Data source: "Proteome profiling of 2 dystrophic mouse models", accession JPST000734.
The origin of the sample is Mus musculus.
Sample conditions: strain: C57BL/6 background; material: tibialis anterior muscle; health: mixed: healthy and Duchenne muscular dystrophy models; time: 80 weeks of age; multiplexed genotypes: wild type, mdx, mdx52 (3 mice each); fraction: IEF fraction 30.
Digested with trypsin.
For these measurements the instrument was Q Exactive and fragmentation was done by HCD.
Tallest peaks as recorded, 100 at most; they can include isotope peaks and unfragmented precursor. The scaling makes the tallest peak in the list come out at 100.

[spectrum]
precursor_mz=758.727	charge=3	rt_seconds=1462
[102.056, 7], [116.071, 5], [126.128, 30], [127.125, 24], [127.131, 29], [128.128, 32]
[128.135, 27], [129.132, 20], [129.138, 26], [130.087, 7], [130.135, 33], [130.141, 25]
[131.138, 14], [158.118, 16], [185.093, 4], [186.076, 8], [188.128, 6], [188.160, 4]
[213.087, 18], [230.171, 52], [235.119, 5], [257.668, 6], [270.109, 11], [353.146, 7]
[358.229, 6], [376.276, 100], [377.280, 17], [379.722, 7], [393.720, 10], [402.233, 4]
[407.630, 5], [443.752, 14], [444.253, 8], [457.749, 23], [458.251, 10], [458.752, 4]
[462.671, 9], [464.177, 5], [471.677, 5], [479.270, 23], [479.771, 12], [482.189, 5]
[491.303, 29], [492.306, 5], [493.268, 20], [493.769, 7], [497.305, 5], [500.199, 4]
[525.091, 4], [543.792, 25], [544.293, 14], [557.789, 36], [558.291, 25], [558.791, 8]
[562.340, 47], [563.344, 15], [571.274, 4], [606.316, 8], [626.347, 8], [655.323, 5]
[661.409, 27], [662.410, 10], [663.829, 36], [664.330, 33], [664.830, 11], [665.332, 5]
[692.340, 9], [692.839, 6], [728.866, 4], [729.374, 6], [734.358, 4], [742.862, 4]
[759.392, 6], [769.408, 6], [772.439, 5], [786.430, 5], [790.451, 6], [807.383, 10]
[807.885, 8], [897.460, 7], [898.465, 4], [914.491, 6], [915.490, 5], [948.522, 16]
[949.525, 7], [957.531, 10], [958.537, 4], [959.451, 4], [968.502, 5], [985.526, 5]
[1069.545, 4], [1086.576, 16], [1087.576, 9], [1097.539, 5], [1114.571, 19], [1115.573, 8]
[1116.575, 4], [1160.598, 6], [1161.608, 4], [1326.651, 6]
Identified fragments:
  376.28 y1 +K[+229.1629]
  491.30 y2 +D
  562.34 y3 +A
  661.41 y4 +V
  790.45 y5 +E
  948.52 y7 +GT
  1160.60 y9 +PD
  358.23 b1 +[+229.1629]-Q
  257.67 b2^2+ +R
  786.43 b4 +EE[+14.0157]
  393.72 b4^2+
  914.49 b5 +Q
  457.75 b5^2+
  985.53 b6 +A
  493.27 b6^2+
  1114.57 b7 +E
  557.79 b7^2+
  606.32 b8^2+ +P
  1326.65 b9 +D
  663.83 b9^2+
  692.34 b10^2+ +G
  742.86 b11^2+ +T
  807.38 b12^2+ +E
  772.44 y5-H2O
  497.31 b2-NH3
  626.35 b3-NH3
  769.41 b4-NH3
  897.46 b5-NH3
  968.50 b6-NH3
  1097.54 b7-NH3
  957.53 a6
  1086.58 a7
  185.09 internal PD-CO
  213.09 internal PD
  270.11 internal PDG
  500.20 internal PDGTE
  102.06 E immonium
  230.17 whole tag
  126.13 tag reporter
  127.13 tag reporter
  127.13 tag reporter
  128.13 tag reporter
  128.14 tag reporter
  129.13 tag reporter
  129.14 tag reporter
  130.14 tag reporter
  130.14 tag reporter
  131.14 tag reporter
  377.28 y1 13C
  458.25 b5^2+ 13C
  458.75 b5^2+ 13C2
  492.31 y2 13C
  493.77 b6^2+ 13C
  558.29 b7^2+ 13C
  558.79 b7^2+ 13C2
  563.34 y3 13C
  662.41 y4 13C
  664.33 b9^2+ 13C
  664.83 b9^2+ 13C2
  665.33 b9^2+ 13C3
  692.84 b10^2+ 13C
  807.89 b12^2+ 13C
  898.47 b5-NH3 13C
  915.49 b5 13C
  949.53 y7 13C
  958.54 a6 13C
  1087.58 a7 13C
  1115.57 b7 13C
  1116.58 b7 13C2
  1161.61 y9 13C
Candidates: {"[+229.1629]-QREE[+14.0157]QAEPDGTEVADK[+229.1629]": "75%", "[+229.1629]-QRE[+14.0157]EQAEPDGTEVADK[+229.1629]": "15%"}